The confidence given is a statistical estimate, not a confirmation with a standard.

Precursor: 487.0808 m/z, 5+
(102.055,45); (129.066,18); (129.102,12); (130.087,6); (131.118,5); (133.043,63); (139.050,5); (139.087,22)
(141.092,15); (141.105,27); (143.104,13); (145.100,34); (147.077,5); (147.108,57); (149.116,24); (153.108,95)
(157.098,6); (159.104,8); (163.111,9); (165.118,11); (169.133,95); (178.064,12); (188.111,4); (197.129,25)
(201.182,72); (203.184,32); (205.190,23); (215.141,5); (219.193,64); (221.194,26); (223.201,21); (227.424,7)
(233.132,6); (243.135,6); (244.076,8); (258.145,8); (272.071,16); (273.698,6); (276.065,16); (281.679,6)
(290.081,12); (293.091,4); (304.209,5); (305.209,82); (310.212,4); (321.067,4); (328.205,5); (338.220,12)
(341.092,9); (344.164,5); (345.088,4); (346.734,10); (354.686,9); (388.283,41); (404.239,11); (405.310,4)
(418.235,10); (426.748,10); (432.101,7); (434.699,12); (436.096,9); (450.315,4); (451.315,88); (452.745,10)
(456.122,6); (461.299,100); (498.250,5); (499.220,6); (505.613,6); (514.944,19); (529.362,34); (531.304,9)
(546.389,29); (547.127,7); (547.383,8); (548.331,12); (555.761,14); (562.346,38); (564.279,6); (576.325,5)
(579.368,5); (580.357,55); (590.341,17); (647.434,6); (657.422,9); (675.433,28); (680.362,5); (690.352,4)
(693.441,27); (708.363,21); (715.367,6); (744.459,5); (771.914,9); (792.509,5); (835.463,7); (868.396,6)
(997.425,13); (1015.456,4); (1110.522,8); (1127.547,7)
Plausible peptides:
1. LK(itraq8)EC(cam)C(cam)DK(itraq8)PVLEK(itraq8): 99%
Formula: C85[13C]21H183N26[15N]3O30S2
Intensity explained: 35%
Backbone bonds with an ion: 10 of 11
Observed mass: 2430.368 Da
Peak identities:
451.315 y1 +K(itraq8)
580.357 y2 +E
693.441 y3 +L
792.509 y4 +V
546.389 b2 +LK(itraq8)
273.698 b2^2
675.433 b3 +E
338.220 b3^2
835.463 b4 +C(cam)
418.235 b4^2
498.250 b5^2 +C(cam)
1110.522 b6 +D
555.761 b6^2
771.914 b7^2 +K(itraq8)
514.944 b7^3
562.346 y2-18
281.679 y2-18^2
529.362 b2-17
657.422 b3-18
647.434 a3
310.212 internal PVL
436.096 internal C(cam)C(cam)D
708.363 internal C(cam)DK(itraq8)
868.396 internal C(cam)C(cam)DK(itraq8)
102.055 imm. E
133.043 imm. C(cam)
305.209 tag ion

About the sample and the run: The origin of the sample is Capra hircus. Sample conditions: strain: Anhui white goat; material: ovary; itraq mix: prepubertal and pubertal ovaries. Digestion of the proteins employed trypsin. MS instrument: Q Exactive HF.